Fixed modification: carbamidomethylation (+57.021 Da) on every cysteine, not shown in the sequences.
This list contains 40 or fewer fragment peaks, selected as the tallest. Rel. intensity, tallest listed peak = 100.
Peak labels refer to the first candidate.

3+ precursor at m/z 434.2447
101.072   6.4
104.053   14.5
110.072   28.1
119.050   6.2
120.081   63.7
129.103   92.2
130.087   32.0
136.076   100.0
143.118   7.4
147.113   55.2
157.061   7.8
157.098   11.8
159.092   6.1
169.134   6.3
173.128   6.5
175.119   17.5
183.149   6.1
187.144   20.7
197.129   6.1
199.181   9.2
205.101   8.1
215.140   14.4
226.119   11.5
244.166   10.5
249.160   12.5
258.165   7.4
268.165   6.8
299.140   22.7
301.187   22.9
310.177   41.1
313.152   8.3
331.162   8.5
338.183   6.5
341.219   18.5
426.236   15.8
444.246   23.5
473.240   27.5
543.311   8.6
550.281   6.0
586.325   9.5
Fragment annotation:
129.103: y1-18
130.087: y1-17
136.076: imm Y
147.113: y1
187.144: internal TL-28
197.129: internal TL-18
215.140: internal TL
310.177: y2
313.152: b3-18
331.162: b3
426.236: b4-18
444.246: b4
473.240: y3
543.311: b5
586.325: y4
Interpretation: SDKLVATLYYK (confidence 0.99)
Monoisotopic mass: 1299.7075 Da
Precursor error: +3.7 ppm
Explained intensity: 58%
Backbone bonds with an ion: 7 of 10
From protein: phosphoserine phosphatase (NCU02004, Q7SFM8)

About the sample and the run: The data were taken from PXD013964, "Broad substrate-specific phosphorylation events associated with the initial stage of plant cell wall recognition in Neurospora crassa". The sample under study is from Neurospora crassa. Enzyme: trypsin. The mass spectrometer used for acquisition was Q Exactive.